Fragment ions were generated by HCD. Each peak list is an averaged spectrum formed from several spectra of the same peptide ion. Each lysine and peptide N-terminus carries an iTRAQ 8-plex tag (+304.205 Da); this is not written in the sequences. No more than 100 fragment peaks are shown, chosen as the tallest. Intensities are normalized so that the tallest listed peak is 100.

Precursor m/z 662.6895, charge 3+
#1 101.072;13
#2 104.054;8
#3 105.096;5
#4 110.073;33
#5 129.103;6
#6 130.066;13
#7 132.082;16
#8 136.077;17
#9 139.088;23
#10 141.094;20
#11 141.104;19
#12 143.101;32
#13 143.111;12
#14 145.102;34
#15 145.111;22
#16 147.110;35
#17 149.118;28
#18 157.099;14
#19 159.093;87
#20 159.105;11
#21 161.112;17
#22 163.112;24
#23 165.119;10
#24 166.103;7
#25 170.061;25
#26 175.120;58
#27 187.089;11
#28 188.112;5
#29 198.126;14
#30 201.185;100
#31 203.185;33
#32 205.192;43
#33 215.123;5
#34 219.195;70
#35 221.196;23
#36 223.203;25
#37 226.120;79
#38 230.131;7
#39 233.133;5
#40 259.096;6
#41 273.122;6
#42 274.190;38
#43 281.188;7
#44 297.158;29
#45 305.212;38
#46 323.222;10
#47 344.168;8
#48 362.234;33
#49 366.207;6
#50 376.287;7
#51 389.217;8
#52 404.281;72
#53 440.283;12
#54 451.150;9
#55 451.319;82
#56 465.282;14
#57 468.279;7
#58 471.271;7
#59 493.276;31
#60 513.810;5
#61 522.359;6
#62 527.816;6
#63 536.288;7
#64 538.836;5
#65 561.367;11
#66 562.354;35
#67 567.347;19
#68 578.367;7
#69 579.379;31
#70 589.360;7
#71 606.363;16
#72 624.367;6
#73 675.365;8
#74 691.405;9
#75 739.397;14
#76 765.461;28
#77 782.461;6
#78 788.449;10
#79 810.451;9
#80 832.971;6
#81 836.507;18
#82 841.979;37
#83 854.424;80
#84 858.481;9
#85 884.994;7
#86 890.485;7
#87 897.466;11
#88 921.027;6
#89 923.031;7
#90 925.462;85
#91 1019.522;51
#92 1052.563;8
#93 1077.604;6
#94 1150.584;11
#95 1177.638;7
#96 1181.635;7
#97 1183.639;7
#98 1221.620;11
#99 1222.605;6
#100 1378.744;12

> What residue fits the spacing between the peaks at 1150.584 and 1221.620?
Delta = 71.036; match: alanine (A) (residue mass 71.037).

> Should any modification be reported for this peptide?
None.

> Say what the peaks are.
451.319  y1 +K
579.379  y2 +Q
765.461  y3 +W
836.507  y4 +A
404.281  b1 +V
567.347  b2 +Y
624.367  b3 +G
739.397  b4 +D
854.424  b5 +D
925.462  b6 +A
1150.584  b8 +PQ
1221.620  b9 +A
561.367  y2-H2O
562.354  y2-NH3
606.363  b3-H2O
376.287  a1
897.466  a6
297.158  internal APQ
451.150  internal YGDD
101.072  Imm-Q
136.077  Imm-Y
159.093  Imm-W
305.212  cleaved tag
1222.605  b9 M+1

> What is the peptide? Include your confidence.
1) VYGDDAPQAWQK, probability 0.99

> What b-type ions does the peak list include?
b1, b2, b3, b4, b5, b6, b8 and b9.

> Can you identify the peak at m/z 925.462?
The peak at m/z 925.462 comes from b6, that is, the first 6 residues (VYGDDA), charge 1+.

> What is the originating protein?
Thiamine-binding periplasmic protein (thiB, P31550), residues 174 to 185.